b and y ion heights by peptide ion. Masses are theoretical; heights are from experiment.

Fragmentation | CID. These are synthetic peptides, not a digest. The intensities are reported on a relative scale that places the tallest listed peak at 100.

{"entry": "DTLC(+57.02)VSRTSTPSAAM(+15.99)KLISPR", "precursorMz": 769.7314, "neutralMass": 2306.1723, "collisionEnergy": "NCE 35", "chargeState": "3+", "mzs": [359.204, 472.288, 585.372, 593.834, 644.358, 676.297, 688.827, 713.467, 738.398, 797.864, 832.398, 859.965, 860.502, 861.911, 909.499, 918.453, 931.539, 933.446, 974.995, 989.514, 1002.576, 1018.511, 1020.478, 1046.056, 1121.526, 1186.661, 1376.647, 1447.685], "intensities": [50.0, 60.0, 100.0, 40.0, 20.0, 30.0, 10.0, 70.0, 30.0, 20.0, 10.0, 30.0, 50.0, 20.0, 50.0, 50.0, 30.0, 20.0, 50.0, 60.0, 20.0, 10.0, 20.0, 20.0, 100.0, 30.0, 10.0, 10.0], "ion": ["y3", "y4", "y5", "y11++", "y12++", "b6", "b13++", "y6", "y14++", "b15++", "b7", "y16++", "y7", "b16++", "y17++", "b17++", "y8", "b8", "b18++", "y18++", "y9", "b19++", "b9", "y19++", "b10", "y11", "b13", "b14"]}

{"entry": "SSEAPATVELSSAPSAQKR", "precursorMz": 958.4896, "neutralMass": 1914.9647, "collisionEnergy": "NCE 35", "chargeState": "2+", "mzs": [303.214, 375.151, 431.272, 502.310, 543.241, 589.342, 636.849, 644.289, 686.394, 687.373, 743.357, 757.432, 771.418, 844.464, 871.434, 872.400, 914.974, 931.496, 985.484, 1044.580, 1072.516, 1159.548, 1173.622, 1230.585, 1272.691, 1373.738, 1444.775, 1541.828, 1613.765, 1741.908], "intensities": [1.0, 2.0, 3.0, 1.0, 2.0, 2.0, 3.0, 3.0, 79.0, 33.0, 7.0, 27.0, 100.0, 33.0, 12.0, 8.0, 4.0, 58.0, 4.0, 35.0, 5.0, 2.0, 63.0, 7.0, 21.0, 14.0, 4.0, 22.0, 1.0, 2.0], "ion": ["y2", "b4", "y3", "y4", "b6", "y5", "y12++", "b7", "y6", "y13++", "b8", "y7", "y15++", "y8", "b18++", "b9", "y18++", "y9", "b10", "y10", "b11", "b12", "y11", "b13", "y12", "y13", "y14", "y15", "b17", "y17"]}

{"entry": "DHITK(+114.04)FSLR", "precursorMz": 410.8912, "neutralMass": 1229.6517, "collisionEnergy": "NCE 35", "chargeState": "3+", "mzs": [175.119, 234.116, 253.093, 261.655, 288.203, 355.185, 366.177, 375.235, 382.724, 428.719, 433.248, 467.225, 472.235, 489.790, 522.303, 528.777, 558.320, 709.363], "intensities": [6.0, 2.0, 26.0, 12.0, 21.0, 44.0, 18.0, 95.0, 30.0, 32.0, 15.0, 26.0, 9.0, 17.0, 100.0, 3.0, 61.0, 4.0], "ion": ["y1", "b4++", "b2", "y4++", "y2", "b5++", "b3", "y3", "y5++", "b6++", "y6++", "b4", "b7++", "y7++", "y4", "b8++", "y8++", "b5"]}

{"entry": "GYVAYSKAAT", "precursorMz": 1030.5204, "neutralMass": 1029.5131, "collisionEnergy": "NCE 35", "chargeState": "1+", "mzs": [390.235, 391.198, 477.267, 554.261, 640.330, 641.293, 711.367, 769.388, 810.436, 840.425, 911.462], "intensities": [2.0, 3.0, 4.0, 9.0, 4.0, 11.0, 4.0, 8.0, 2.0, 55.0, 100.0], "ion": ["y4", "b4", "y5", "b5", "y6", "b6", "y7", "b7", "y8", "b8", "b9"]}

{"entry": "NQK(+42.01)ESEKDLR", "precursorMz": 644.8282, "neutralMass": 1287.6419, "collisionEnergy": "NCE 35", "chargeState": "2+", "mzs": [243.109, 288.203, 403.230, 413.214, 501.230, 523.777, 531.325, 542.257, 557.772, 587.807, 629.289, 660.367, 747.400, 758.332, 876.442, 886.427, 1001.453, 1046.548, 1114.537], "intensities": [3.0, 80.0, 6.0, 8.0, 9.0, 5.0, 10.0, 6.0, 1.0, 6.0, 3.0, 3.0, 13.0, 3.0, 15.0, 2.0, 100.0, 11.0, 4.0], "ion": ["b2", "y2", "y3", "b3", "b8++", "y8++", "y4", "b4", "b9++", "y9++", "b5", "y5", "y6", "b6", "y7", "b7", "b8", "y8", "b9"]}

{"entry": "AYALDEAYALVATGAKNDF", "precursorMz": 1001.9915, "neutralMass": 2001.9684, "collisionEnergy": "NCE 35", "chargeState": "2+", "mzs": [395.156, 419.229, 518.277, 523.251, 534.256, 553.796, 594.288, 635.327, 651.310, 663.298, 734.336, 735.367, 752.357, 792.881, 804.917, 823.394, 849.423, 861.938, 884.941, 897.399, 919.452, 922.463, 966.473, 968.436, 1035.547, 1081.520, 1106.584, 1180.589, 1251.626, 1269.647, 1340.684, 1352.673, 1409.695, 1480.732, 1584.754, 1608.827, 1722.870], "intensities": [18.1, 2.4, 2.4, 22.9, 2.4, 3.6, 10.8, 12.0, 41.0, 7.2, 16.9, 13.3, 85.5, 4.8, 30.1, 100.0, 8.4, 8.4, 3.6, 21.7, 71.1, 50.6, 10.8, 25.3, 33.7, 36.1, 43.4, 62.6, 57.8, 24.1, 15.7, 22.9, 3.6, 21.7, 2.4, 6.0, 2.4], "ion": ["y3", "b4", "y10++", "y4", "b5", "y11++", "y5", "y12++", "y6", "b6", "b7", "y14++", "y7", "y15++", "b16++", "y8", "y16++", "b17++", "y17++", "b8", "b18++", "y9", "y18++", "b9", "y10", "b10", "y11", "b11", "b12", "y12", "y13", "b13", "b14", "b15", "y15", "b16", "b17"]}

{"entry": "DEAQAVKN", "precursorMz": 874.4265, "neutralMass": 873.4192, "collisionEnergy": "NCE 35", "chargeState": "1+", "mzs": [245.077, 261.156, 316.114, 360.224, 431.261, 444.173, 515.210, 559.320, 614.278, 630.357, 742.373, 759.400], "intensities": [2.0, 7.0, 13.0, 11.0, 9.0, 8.0, 55.0, 6.0, 100.0, 35.0, 17.0, 48.0], "ion": ["b2", "y2", "b3", "y3", "y4", "b4", "b5", "y5", "b6", "y6", "b7", "y7"]}